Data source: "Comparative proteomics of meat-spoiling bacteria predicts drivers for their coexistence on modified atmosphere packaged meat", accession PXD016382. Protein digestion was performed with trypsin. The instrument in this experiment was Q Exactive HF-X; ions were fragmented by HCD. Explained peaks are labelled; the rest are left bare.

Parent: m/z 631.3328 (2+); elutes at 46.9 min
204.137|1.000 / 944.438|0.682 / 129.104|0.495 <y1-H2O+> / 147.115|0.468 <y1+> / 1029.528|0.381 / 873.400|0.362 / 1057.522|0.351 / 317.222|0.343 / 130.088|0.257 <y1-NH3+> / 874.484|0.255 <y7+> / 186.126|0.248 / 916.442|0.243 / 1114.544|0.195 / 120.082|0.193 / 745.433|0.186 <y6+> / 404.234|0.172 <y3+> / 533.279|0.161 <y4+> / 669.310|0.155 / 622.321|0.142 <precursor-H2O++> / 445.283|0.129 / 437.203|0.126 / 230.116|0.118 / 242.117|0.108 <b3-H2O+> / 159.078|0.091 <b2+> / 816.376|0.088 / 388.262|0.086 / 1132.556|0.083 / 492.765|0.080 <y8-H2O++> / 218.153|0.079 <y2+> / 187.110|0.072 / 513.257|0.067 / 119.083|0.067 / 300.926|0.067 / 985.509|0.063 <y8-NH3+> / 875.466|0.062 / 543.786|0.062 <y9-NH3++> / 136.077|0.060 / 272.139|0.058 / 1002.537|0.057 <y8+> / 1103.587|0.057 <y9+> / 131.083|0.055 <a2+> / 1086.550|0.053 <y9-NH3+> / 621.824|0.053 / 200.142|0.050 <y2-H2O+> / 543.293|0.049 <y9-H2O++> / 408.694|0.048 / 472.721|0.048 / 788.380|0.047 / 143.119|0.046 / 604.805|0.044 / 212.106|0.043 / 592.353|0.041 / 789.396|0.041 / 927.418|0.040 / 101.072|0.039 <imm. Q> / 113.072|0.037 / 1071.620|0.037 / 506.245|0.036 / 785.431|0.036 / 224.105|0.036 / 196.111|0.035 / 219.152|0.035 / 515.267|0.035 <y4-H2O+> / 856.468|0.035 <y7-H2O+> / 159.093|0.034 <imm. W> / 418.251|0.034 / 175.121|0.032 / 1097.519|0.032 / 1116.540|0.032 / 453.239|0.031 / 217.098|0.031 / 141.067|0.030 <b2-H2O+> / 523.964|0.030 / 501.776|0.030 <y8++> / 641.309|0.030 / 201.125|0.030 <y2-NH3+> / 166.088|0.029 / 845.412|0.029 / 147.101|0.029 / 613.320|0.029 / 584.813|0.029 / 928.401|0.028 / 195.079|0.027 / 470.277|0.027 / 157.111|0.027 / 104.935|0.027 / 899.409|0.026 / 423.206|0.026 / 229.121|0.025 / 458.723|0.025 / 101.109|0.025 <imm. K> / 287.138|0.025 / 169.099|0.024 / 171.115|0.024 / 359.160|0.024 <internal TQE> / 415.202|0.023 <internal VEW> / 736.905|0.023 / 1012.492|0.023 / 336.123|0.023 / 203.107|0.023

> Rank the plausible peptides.
GTTQELVEWAK
Confidence in the match: confident, 99%
Apparently also in the isolation window: RDFSYFGALGK (2+, m/z 630.83): y2+ 204.137, b2+ 272.139, y3+ 317.222, y4+ 388.262, y5+ 445.283, b4+ 506.245, y6+ 592.353, b5+ 669.310, b6+ 816.376, b7+ 873.400, b8+ 944.438, b9+ 1057.522, b10+ 1114.544